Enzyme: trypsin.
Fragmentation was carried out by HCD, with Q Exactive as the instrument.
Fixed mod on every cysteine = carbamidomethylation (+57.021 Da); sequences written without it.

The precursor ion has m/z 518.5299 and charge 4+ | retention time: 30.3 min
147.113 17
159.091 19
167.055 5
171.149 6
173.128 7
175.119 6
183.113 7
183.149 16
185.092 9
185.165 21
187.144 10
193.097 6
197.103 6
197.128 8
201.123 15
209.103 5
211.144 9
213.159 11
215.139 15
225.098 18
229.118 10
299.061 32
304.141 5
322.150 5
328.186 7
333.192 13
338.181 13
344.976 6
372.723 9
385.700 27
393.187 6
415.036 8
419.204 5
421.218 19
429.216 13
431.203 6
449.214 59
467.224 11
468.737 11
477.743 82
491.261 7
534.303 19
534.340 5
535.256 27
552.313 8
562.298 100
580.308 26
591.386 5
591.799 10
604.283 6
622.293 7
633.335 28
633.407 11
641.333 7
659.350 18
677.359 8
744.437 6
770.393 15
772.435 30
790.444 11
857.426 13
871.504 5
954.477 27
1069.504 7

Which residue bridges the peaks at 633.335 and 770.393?
The spacing of 137.058 matches histidine (H), whose residue mass is 137.059.

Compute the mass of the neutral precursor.
2070.090 Da = 4 × (m/z − 1.00728).

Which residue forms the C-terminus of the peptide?
Lysine (K).

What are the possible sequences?
1. ELSHLPIVLDPSHAAGTWK	high, 99%

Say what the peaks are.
{"147.113": "y1", "333.192": "y2", "491.261": "y4", "562.298": "y5", "633.335": "y6", "770.393": "y7", "385.700": "y7(2+)", "857.426": "y8", "429.216": "y8(2+)", "954.477": "y9", "477.743": "y9(2+)", "1069.504": "y10", "535.256": "y10(2+)", "591.799": "y11(2+)", "641.333": "y12(2+)", "467.224": "b4", "580.308": "b5", "677.359": "b6", "790.444": "b7", "468.737": "y9-H2O(2+)", "449.214": "b4-H2O", "659.350": "b6-H2O", "772.435": "b7-H2O", "871.504": "b8-H2O", "215.139": "a2", "552.313": "a5", "173.128": "LS-CO internal", "183.113": "LS-H2O internal", "183.149": "LP-CO internal", "185.092": "PS internal", "185.165": "IV-CO internal", "197.103": "SH-CO internal", "201.123": "LS internal", "209.103": "HA internal", "211.144": "LP internal", "213.159": "IV internal", "225.098": "SH internal", "229.118": "LD internal", "304.141": "PSH-H2O internal", "322.150": "PSH internal", "328.186": "VLD internal", "338.181": "LSH internal", "393.187": "PSHA internal", "159.091": "Imm-W"}

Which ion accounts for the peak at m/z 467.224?
That peak, m/z 467.224, is b4: the first 4 residues (ELSH), charge 1+.